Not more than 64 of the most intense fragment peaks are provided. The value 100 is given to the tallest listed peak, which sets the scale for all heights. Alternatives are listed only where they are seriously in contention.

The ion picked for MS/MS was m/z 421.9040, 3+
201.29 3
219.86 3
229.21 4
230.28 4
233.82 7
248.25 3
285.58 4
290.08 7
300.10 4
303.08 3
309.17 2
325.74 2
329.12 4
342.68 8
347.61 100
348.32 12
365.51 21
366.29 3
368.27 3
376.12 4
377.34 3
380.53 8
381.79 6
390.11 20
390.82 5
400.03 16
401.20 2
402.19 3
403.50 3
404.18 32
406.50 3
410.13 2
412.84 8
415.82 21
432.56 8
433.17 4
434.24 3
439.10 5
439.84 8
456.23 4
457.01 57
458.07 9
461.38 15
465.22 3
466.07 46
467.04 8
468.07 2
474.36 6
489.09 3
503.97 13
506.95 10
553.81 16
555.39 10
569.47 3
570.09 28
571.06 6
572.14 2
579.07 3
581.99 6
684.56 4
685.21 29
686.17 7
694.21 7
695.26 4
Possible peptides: {"[TMT6plex]-VHIDIGAD[Dehydrated]GR": "85%", "another sequence or form": "15%"}
Theoretical neutral mass: 1262.6934 Da
Mass error: -2.6 ppm
Explained intensity: 57%
Backbone bonds with an ion: 5 of 9
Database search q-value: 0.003
Taxon: Homo sapiens
Precursor neutral mass: 1262.690 Da
Residues whose order the peaks leave open: V1-H2, A7-R10
Fragment ions: b4++ (347.61); y4 (400.03); y4 iso1 (401.20); b5++ (404.18); parent-H2O+++ (415.82); b6++ (432.56); y5 (457.01); y5 iso1 (458.07); b2 (466.07); b2 iso1 (467.04); y6 (570.09); y6 iso1 (571.06); y7 (685.21); y7 iso1 (686.17); b4 (694.21)

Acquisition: The sample was obtained from Homo sapiens. Conditions of this sample: strain: WM3918; material: melanoma cells; genotype: CRKL overexpression; extract: anti-V5 immunoprecipitation; multiplexed groups: V5-tagged CRKL bait (6 replicates) and untagged CRKL control (5 replicates). Proteolysis: trypsin. Note that the data were acquired on Orbitrap Fusion Lumos with CID fragmentation. Fragment m/z values are accurate only to about 0.5.